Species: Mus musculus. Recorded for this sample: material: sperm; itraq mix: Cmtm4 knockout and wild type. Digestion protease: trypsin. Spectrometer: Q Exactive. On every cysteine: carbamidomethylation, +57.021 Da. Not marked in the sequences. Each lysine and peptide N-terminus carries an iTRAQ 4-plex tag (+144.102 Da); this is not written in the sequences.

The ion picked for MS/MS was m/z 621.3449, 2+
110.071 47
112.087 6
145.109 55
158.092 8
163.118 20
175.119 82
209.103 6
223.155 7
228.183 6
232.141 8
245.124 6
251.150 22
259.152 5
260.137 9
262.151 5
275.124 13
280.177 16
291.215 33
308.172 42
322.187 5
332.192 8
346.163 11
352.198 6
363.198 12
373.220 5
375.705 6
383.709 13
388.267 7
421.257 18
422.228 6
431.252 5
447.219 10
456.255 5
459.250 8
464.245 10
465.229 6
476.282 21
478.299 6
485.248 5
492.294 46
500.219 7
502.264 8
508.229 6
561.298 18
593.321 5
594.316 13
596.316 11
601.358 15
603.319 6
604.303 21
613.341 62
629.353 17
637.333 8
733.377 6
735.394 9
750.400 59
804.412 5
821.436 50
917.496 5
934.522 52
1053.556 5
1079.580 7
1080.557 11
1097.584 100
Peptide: YLAHHLTSR [0.99]
Chemical formula: C53[13C]3H88N17[15N]O14 | Monoisotopic mass: 1240.6798 Da | Precursor error: -3.7 ppm | Bond coverage: 8 of 8 | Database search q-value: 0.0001 | Protein match: Testis-expressed protein 44 (Tex44, Q9DA60) | Residues: 513-521 | Protein's organism: Mus musculus | Stretches of unproven order: none
Identified fragments: 110.071 H immonium, 112.087 R-NH3 immonium, 145.109 cleaved tag, 158.092 y1-NH3, 175.119 y1, 209.103 internal AH, 223.155 internal HL-CO, 245.124 y2-NH3, 251.150 internal HL, 262.151 y2, 275.124 internal HH, 280.177 a1, 308.172 b1, 322.187 internal LAH, 346.163 internal AHH, 352.198 internal HLT, 363.198 y3, 375.705 y6(2+), 383.709 b5(2+), 421.257 b2, 476.282 y4, 492.294 b3, 596.316 y5-NH3, 601.358 a4, 613.341 y5, 629.353 b4, 733.377 y6-NH3, 750.400 y6, 804.412 y7-NH3, 821.436 y7, 917.496 y8-NH3, 934.522 y8